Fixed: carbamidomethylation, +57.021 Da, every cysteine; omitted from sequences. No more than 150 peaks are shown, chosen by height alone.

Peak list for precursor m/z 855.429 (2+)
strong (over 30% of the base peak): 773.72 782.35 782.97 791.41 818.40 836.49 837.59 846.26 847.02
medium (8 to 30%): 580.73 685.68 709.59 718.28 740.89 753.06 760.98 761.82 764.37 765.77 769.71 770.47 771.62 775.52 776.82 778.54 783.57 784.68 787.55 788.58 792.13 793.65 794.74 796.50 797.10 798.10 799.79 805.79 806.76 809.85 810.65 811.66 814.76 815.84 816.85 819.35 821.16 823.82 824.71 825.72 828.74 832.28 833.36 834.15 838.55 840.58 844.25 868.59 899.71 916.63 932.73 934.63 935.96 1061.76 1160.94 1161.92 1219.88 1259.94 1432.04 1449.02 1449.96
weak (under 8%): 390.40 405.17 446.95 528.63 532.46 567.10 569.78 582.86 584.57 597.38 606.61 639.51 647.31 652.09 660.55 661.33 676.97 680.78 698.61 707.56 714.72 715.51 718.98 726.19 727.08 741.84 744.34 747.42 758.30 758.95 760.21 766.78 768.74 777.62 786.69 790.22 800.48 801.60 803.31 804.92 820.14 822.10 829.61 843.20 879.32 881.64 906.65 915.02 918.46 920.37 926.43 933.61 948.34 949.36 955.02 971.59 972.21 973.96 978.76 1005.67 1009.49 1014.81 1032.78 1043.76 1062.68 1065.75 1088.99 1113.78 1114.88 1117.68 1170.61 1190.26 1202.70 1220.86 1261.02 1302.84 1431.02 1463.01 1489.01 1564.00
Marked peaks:
* 390.40 = y3
* 778.54 = b7
* 782.35 = b14²⁺
* 791.41 = y14²⁺
* 846.26 = parent-H2O²⁺
* 932.73 = y8
* 933.61 = y8 13C
* 934.63 = b8
* 1061.76 = y9
* 1062.68 = y9 13C
* 1259.94 = y11
* 1261.02 = y11 13C
Top candidate: ETGYVVERPSTTKDK, 99%
Modifications: none; Calculated monoisotopic mass: 1708.8632 Da; Cleavages seen: 7 of 14; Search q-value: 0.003; Protein's organism: Homo sapiens; Precursor neutral mass: 1708.843 Da

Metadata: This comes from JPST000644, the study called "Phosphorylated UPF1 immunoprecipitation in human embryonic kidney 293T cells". The origin of the sample is Homo sapiens. Recorded for this sample: strain: HEK293T; material: cells; pre-treatment: okadaic acid 200 nM, 3 h; extract: immunoprecipitate, SDS-PAGE gel band, in-gel trypsin digest. Enzyme used for proteolysis: trypsin. Mass spectrometer: LTQ Orbitrap Elite. MS2 resolution: low (0.5 m/z tolerance).